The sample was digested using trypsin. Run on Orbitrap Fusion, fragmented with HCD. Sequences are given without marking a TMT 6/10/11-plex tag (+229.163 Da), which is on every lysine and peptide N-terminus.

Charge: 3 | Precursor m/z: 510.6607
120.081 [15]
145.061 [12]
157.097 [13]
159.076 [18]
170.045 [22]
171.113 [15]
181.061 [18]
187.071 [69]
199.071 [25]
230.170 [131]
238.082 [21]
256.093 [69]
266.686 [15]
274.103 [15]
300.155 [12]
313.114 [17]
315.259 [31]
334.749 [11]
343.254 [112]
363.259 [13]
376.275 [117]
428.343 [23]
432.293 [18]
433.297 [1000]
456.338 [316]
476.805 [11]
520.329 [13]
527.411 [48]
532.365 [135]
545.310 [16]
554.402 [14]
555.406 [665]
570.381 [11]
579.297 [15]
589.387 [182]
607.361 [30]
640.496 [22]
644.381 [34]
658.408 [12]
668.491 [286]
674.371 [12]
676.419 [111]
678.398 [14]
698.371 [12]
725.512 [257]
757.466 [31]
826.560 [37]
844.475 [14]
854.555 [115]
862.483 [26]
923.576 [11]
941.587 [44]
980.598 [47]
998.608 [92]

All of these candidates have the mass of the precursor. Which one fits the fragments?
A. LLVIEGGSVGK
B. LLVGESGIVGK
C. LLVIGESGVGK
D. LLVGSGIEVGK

LLVIGESGVGK, option C.

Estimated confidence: very high, 99%
Identified fragments: y1 +K (376.275), y2 +G (433.297), y3 +V (532.365), y3++ (266.686), y4 +G (589.387), y5 +S (676.419), y7 +GE (862.483), b1 +L (343.254), b2 +L (456.338), b3 +V (555.406), b4 +I (668.491), b5 +G (725.512), b6 +E (854.555), b7 +S (941.587), b8 +G (998.608), y5-H2O (658.408), y7-H2O (844.475), b7-H2O (923.576), b8-H2O (980.598), a1 (315.259), a2 (428.343), a3 (527.411), a4 (640.496), a6 (826.560), SG internal (145.061), GV internal (157.097), GE-CO internal (159.076), IG internal (171.113), GE internal (187.071), GES-H2O internal (256.093), GES internal (274.103), IGE internal (300.155), tag ion (230.170)